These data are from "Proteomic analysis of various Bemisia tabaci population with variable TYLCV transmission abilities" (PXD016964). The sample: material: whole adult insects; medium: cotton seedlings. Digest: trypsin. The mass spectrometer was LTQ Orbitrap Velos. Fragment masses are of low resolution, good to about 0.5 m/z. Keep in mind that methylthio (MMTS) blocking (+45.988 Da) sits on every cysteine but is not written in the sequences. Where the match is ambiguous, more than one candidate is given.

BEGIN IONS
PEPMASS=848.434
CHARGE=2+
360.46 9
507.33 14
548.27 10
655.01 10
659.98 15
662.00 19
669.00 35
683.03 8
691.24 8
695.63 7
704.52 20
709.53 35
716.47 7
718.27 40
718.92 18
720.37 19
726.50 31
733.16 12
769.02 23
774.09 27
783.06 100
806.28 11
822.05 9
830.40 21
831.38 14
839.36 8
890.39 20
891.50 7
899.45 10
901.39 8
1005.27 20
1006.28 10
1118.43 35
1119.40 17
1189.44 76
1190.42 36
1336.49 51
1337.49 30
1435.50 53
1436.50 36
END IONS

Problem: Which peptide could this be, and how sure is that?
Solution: {"YRDIGDGLDLAFVEL": 0.99}

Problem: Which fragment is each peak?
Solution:
| m/z | ion |
|---|---|
| 507.33 | y4+ |
| 691.24 | y6+ |
| 806.28 | y7+ |
| 548.27 | b4+ |
| 720.37 | b6+ |
| 890.39 | b8+ |
| 1005.27 | b9+ |
| 1118.43 | b10+ |
| 1189.44 | b11+ |
| 1336.49 | b12+ |
| 669.00 | b12++ |
| 1435.50 | b13+ |
| 718.27 | b13++ |
| 783.06 | b14++ |
| 901.39 | y8-H2O+ |
| 839.36 | parent-H2O++ |
| 891.50 | b8+ iso1 |
| 1006.28 | b9+ iso1 |
| 1119.40 | b10+ iso1 |
| 1190.42 | b11+ iso1 |
| 1337.49 | b12+ iso1 |
| 1436.50 | b13+ iso1 |

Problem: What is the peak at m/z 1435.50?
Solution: The ion b13+ gives the peak at m/z 1435.50; it corresponds to the first 13 residues (YRDIGDGLDLAFV), charge 1+.